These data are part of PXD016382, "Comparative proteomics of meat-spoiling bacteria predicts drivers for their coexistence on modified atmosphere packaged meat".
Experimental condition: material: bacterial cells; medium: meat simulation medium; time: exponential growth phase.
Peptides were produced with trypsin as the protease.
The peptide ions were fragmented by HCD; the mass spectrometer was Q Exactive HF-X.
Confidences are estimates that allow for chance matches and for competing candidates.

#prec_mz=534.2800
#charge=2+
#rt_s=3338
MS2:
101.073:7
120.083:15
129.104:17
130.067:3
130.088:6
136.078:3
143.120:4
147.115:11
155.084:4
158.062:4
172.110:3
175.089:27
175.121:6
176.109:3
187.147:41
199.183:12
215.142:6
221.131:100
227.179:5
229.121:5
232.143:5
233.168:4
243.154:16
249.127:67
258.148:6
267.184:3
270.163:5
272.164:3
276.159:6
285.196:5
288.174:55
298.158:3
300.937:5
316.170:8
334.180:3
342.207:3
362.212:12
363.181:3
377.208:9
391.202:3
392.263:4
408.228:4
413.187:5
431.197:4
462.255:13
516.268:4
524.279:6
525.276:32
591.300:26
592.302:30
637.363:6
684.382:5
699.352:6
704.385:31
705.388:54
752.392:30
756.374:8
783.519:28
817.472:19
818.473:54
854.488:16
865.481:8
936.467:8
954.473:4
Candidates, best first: {"W(+15.99)LDLFTEK": 0.75}
Observed mass: 1066.545 Da
Annotated peaks: imm(F) 120.08, y1-H2O+ 129.10, y1-NH3+ 130.09, y1+ 147.12, a1+ 175.09, y2-H2O+ 258.15, y2+ 276.16, a2+ 288.17, b2-H2O+ 298.16, b2+ 316.17, internal-LDL 342.21, internal-LFT 362.21, y3+ 377.21, b3-H2O+ 413.19, b3+ 431.20, y4+ 524.28, precursor-H2O++ 525.28, y5+ 637.36, y6+ 752.39, y7+ 865.48